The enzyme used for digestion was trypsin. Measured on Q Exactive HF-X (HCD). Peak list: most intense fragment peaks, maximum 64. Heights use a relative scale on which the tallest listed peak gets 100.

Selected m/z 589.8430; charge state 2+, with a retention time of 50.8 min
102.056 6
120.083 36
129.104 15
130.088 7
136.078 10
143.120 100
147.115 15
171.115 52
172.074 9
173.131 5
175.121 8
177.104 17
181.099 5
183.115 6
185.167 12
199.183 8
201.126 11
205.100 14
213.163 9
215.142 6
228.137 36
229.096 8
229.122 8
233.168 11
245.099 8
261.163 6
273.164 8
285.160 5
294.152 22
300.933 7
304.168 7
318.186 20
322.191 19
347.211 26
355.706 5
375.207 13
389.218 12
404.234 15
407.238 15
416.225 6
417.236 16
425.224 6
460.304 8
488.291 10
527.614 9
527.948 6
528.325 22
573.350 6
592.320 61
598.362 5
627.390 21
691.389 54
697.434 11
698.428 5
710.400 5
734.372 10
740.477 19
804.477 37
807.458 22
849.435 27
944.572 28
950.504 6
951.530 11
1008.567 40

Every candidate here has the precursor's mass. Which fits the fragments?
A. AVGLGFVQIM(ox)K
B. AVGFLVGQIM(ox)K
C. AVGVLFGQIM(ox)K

Best fit: B

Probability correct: 0.99
What each peak is:
143.12 a2
592.32 y5
691.39 y6
171.12 b2
1008.57 y9
804.48 y7
120.08 F immonium
228.14 b3
944.57 y9-CH4SO
347.21 a4
528.33 y5-CH4SO
294.15 y2
627.39 y6-CH4SO
318.19 int GFL
740.48 y7-CH4SO
177.10 int GF-CO
129.10 y1-H2O
147.12 y1
407.24 y3
205.10 int GF
375.21 b4
185.17 int LV-CO
233.17 int FL-CO
488.29 b5
213.16 int LV
130.09 y1-NH3
304.17 int VGF
261.16 int FL
285.16 int VGQ